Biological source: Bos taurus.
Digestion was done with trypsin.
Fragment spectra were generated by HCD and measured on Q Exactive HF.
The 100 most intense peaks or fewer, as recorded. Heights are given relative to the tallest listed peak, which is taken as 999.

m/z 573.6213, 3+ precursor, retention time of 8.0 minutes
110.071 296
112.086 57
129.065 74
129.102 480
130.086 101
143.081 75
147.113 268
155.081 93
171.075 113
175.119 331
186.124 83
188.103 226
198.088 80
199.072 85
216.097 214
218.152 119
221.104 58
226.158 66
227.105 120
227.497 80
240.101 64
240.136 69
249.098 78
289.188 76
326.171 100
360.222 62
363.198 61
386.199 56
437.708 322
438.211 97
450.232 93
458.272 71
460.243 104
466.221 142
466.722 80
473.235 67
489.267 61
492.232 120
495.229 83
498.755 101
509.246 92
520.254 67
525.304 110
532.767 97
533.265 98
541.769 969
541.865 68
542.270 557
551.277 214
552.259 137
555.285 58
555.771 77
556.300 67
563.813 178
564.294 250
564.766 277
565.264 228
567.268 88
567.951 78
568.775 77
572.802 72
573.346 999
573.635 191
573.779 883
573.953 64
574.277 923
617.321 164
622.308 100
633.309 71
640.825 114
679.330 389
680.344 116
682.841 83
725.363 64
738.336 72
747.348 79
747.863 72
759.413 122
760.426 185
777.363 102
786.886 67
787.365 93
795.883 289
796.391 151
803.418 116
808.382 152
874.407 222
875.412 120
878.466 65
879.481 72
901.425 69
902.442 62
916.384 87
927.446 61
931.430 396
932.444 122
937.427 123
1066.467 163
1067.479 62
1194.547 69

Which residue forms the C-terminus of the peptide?
R, arginine.

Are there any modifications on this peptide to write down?
No, there is none to report.

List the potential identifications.
KPEVAKEEEGATSSTR
Certainty: 99%

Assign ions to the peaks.
175.119  y(1)+
363.198  y(3)+
450.232  y(4)+
551.277  y(5)+
622.308  y(6)+
679.330  y(7)+
808.382  y(8)+
937.427  y(9)+
1066.467  y(10)+
1194.547  y(11)+
633.309  y(12)++
682.841  y(13)++
747.348  y(14)++
795.883  y(15)++
226.158  b(2)+
525.304  b(5)+
533.265  y(5)-H2O+
786.886  y(15)-H2O++
787.365  y(15)-NH3++
567.951  prec-NH3+++
326.171  internal-PEV
112.086  immonium R-NH3
796.391  y(15)++ isotope
1067.479  y(10)+ isotope

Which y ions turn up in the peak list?
y1, y3, y4, y5, y6, y7, y8, y9, y10, y11, y12, y13, y14 and y15.

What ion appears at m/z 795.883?
The annotation at m/z 795.883 is y(15)++, which stands for the last 15 residues (PEVAKEEEGATSSTR), charge 2+.

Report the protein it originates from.
Surfeit locus protein 6 (SURF6, Q0VCY3), residues 78 to 93.